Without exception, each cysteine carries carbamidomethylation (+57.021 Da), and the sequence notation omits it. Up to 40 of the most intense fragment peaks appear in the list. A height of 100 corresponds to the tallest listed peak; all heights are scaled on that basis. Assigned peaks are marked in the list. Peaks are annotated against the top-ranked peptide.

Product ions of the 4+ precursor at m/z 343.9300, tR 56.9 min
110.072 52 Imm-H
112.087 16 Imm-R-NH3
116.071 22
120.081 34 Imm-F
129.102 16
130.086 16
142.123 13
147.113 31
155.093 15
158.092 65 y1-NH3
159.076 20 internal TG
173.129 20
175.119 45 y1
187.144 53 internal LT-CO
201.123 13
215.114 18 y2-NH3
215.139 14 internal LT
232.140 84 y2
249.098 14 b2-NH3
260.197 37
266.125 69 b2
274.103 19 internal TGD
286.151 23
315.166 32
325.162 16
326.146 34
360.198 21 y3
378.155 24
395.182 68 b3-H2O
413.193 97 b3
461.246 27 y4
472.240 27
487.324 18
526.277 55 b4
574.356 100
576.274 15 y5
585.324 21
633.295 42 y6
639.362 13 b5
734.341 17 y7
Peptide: HQFLLTGDTQGR
Confidence: confident
Modified residues: none | Calculated monoisotopic mass: 1371.6895 Da | Matched intensity: 64% | Backbone bonds with an ion: 10 of 11 | Source protein: Alpha-1B-glycoprotein (A1BG, P04217) | Residues: 79-90 | Species: Homo sapiens | Neutral mass: 1371.691 Da

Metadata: The sample was sourced from Homo sapiens. Sample conditions: extract: depleted plasma, basic reversed-phase peptide fraction; fraction: 1. The peptides come from proteins digested with trypsin. The fragments were produced by HCD.